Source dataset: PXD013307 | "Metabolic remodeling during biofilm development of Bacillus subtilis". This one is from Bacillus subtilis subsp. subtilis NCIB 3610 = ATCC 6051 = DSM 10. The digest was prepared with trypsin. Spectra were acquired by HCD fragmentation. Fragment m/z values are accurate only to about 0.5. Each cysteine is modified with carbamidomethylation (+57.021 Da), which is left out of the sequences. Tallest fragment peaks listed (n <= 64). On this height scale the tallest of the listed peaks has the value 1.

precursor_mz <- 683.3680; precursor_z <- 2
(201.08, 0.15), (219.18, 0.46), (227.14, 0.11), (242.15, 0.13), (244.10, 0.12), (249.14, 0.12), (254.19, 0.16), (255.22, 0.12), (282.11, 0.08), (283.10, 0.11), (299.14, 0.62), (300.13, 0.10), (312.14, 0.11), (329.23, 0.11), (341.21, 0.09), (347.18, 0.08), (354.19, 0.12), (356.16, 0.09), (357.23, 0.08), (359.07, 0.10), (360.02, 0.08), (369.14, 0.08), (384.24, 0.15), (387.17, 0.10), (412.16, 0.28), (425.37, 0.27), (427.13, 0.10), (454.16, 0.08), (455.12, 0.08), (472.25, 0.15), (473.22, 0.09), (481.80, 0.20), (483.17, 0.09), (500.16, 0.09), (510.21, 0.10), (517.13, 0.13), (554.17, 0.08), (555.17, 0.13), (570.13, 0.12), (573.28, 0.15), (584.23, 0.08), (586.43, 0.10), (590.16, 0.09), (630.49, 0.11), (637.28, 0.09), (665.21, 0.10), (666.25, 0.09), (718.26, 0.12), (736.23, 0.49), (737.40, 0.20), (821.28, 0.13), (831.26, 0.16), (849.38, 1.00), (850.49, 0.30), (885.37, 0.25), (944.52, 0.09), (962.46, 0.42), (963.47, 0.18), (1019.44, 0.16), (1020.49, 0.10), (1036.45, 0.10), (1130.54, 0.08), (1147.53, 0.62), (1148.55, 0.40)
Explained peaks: 219.18 [y2 +LS], 347.18 [y3 +Q], 517.13 [y5 +LG], 630.49 [y6 +I], 244.10 [b2 +KD], 359.07 [b3 +D], 472.25 [b4 +L], 573.28 [b5 +T], 736.23 [b6 +Y], 849.38 [b7 +I], 962.46 [b8 +L], 1019.44 [b9 +G], 1147.53 [b10 +Q], 201.08 [y2-H2O], 387.17 [y4-NH3], 500.16 [y5-NH3], 227.14 [b2-NH3], 341.21 [b3-H2O], 454.16 [b4-H2O], 455.12 [b4-NH3], 555.17 [b5-H2O], 718.26 [b6-H2O], 944.52 [b8-H2O], 1130.54 [b10-NH3], 737.40 [b6+i], 850.49 [b7+i], 963.47 [b8+i], 1020.49 [b9+i], 1148.55 [b10+i]
ID: KDDLTYILGQLS
Probability correct: 0.99
Modified residues: none; Molecular formula: C61H100N14O21; Calculated monoisotopic mass: 1364.7187 Da; Precursor mass error: +2.0 ppm; Intensity explained: 57%; Backbone bonds with an ion: 9 of 11; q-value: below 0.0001; Protein: Phosphoserine phosphatase RsbX (rsbX, P17906); Residues: 188-199; Taxon: Bacillus subtilis; Observed mass: 1364.721 Da; Residues whose order the peaks leave open: K1-D2, L11-S12